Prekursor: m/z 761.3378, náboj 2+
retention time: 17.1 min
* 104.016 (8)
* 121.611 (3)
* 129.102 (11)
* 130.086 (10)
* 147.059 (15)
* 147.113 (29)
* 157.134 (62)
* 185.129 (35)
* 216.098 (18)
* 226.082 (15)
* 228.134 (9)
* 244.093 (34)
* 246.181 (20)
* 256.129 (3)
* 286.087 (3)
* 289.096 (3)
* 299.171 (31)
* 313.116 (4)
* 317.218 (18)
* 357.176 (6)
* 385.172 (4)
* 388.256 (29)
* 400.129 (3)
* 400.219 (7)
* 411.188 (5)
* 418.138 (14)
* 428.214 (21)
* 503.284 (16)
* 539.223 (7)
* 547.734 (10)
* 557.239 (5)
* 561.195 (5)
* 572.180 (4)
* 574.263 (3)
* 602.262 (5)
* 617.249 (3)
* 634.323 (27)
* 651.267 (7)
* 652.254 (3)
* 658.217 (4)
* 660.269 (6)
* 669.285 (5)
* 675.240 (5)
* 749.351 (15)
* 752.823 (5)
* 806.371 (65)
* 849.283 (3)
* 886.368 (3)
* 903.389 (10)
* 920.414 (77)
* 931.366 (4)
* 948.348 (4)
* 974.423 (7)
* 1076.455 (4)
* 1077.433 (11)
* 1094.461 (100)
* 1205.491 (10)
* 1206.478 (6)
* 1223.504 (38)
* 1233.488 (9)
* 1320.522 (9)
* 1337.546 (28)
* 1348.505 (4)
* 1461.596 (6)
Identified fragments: y1 at 147.11, y2 at 246.18, y3 at 317.22, y4 at 388.26, y5 at 503.28, y6 at 634.32, y7 at 749.35, y8 at 806.37, y9 at 920.41, y10 at 1094.46, y10 2+ at 547.73, y11 at 1223.50, y12 at 1337.55, b2 at 185.13, b3 at 299.17, b4 at 428.21, b5 at 602.26, y1-H2O at 129.10, y1-NH3 at 130.09, y9-NH3 at 903.39, y10-H2O at 1076.46, y10-NH3 at 1077.43, y10-NH3 2+ at 539.22, y11-H2O at 1205.49, y11-NH3 at 1206.48, y12-NH3 at 1320.52, y12-H2O 2+ at 660.27, b4-NH3 at 411.19, a2 at 157.13, a4 at 400.22, a5 at 574.26, parent-NH3 2+ at 752.82, internal NE-CO at 216.10, internal NE-H2O at 226.08, internal LN at 228.13, internal NE at 244.09, internal C[+71.0371]N at 289.10, internal LNE at 357.18, internal NEC[+71.0371]-H2O at 400.13, internal NEC[+71.0371] at 418.14
Suggested sequence: ALNEC[+71.0371]NGDMDAAVK
Match confidence: good, 90%
PTMs: propionamide on C5 | Formula: C60H100N18O24S2 | Error: +0.7 ppm | Matched intensity: 87% | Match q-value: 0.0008 | Residues the ladder does not order: A1-L2

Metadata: Taxon: Akkermansia muciniphila ATCC BAA-835. Recorded for this sample: strain: MucT (ATCC BAA-835); material: cells; medium: basal medium; treatment: vehicle control; time: 21 h. Digested with trypsin. Instrument: Orbitrap Exploris 480 (fragmentation by HCD).